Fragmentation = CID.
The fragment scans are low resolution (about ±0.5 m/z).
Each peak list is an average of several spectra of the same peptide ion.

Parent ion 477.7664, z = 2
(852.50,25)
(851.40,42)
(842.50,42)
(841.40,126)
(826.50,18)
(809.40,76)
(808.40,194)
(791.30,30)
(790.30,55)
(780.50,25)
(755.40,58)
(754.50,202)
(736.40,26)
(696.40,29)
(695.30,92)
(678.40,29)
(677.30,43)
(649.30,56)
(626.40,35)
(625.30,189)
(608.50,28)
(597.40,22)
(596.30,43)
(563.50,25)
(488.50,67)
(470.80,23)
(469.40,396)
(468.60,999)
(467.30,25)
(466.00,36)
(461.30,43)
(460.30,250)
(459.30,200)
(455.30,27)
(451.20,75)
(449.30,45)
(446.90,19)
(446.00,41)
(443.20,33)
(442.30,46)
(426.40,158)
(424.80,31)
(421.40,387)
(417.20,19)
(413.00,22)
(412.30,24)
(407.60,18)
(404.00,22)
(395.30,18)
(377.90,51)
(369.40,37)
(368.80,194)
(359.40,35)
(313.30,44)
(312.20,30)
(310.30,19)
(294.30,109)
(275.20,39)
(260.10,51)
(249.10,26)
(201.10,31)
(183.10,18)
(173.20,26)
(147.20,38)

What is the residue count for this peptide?
8 residues.

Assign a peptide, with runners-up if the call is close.
LSEHEVLK
Confidence in the match: 99%

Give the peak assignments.
ion	m/z
y1	147.20
y2	260.10
y5	625.30
y6	754.50
y7	841.40
y7(2+)	421.40
b2	201.10
b4	467.30
b5	596.30
b6	695.30
b7	808.40
y6-H2O	736.40
y6-H2O(2+)	368.80
b2-H2O	183.10
b3-H2O	312.20
b6-H2O	677.30
b7-H2O	790.30
precursor-H2O(2+)	468.60
b5+i	597.40
y5+i	626.40
b6+i	696.40
y6+i	755.40
b7-H2O+i	791.30
b7+i	809.40
y7+i	842.50

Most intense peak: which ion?
mz=468.60; ion=precursor-H2O(2+); description=the whole peptide after loss of water

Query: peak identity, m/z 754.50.
Peak at m/z 754.50, assigned y6: the last 6 residues (EHEVLK), charge 1+.

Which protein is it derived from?
Serine/threonine-protein kinase ppk29 (ppk29, Q9USS2), residues 133 to 140.

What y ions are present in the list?
y1, y2, y5, y6 and y7.